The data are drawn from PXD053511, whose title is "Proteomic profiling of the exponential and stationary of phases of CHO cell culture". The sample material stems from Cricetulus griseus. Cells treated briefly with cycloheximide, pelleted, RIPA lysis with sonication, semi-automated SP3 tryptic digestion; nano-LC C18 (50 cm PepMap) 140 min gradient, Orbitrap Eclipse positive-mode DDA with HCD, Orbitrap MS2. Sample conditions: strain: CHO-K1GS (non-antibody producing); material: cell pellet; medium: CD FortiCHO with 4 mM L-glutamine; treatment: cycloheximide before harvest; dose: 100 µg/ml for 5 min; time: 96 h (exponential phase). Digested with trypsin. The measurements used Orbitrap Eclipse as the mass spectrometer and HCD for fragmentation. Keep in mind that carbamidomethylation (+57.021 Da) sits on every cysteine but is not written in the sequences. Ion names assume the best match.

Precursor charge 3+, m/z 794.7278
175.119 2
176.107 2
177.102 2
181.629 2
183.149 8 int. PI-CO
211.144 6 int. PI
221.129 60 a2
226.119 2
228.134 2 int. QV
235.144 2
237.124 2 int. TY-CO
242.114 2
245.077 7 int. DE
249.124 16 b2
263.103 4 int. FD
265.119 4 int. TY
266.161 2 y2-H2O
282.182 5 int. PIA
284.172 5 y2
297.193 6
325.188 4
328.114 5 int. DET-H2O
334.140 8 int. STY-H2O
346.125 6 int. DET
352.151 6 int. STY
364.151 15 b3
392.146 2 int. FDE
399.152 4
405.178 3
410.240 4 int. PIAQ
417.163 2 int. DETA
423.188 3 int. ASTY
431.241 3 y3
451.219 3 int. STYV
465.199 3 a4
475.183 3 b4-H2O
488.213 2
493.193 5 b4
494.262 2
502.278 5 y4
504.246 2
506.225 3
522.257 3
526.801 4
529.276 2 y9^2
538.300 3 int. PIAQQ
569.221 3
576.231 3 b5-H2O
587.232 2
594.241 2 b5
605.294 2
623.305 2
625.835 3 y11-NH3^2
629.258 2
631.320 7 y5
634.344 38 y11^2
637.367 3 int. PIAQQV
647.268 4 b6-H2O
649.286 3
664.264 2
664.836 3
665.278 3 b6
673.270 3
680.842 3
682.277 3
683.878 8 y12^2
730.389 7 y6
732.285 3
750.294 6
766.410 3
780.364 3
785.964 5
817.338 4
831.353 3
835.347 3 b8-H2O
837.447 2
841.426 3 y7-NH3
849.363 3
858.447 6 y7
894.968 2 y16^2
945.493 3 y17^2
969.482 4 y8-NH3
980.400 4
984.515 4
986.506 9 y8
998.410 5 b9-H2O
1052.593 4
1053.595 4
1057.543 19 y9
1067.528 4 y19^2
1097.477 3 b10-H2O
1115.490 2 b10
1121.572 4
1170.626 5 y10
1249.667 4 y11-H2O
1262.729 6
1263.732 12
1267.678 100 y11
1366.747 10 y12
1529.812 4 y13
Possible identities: {"TFDETASTYVPIAQQVEAFHK": 0.99}
Chemical formula: C108H160N26O35; Matched intensity: 76%; Cleavages seen: 17 of 20; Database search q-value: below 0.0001; Source protein: Targeting protein for Xklp2 isoform X1 (Tpx2, A0A9J7G6C5); Precursor neutral mass: 2381.162 Da